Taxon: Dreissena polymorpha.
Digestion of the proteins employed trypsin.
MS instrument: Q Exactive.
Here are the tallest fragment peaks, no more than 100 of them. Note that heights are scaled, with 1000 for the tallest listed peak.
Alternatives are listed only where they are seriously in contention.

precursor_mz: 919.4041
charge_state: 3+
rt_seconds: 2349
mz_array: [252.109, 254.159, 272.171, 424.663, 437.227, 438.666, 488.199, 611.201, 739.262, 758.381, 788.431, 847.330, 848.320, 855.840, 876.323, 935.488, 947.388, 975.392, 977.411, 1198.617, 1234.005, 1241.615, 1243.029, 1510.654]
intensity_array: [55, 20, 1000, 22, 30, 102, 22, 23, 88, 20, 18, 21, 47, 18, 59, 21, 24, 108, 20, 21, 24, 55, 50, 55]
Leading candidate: HNDDEQHVWESDSNQFSVSKDPR
Confidence: 90%
Runners-up: nothing close
Modifications: none | Precursor error: +1.7 ppm | Bond coverage: 9 of 22 | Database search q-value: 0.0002 | Protein match: Histidine kinase/HSP90-like ATPase domain-containing protein (DPMN_005153, A0A9D4MS56) | Location: 214-236
Peak labels:
252.11	b2
254.16	y2-H2O
272.17	y2
438.67	b7 2+
488.20	b8 2+
611.20	b5
739.26	b6
788.43	y7
847.33	b14 2+
876.32	b7
935.49	y8
975.39	b8
1234.01	b21-H2O 2+
1243.03	b21 2+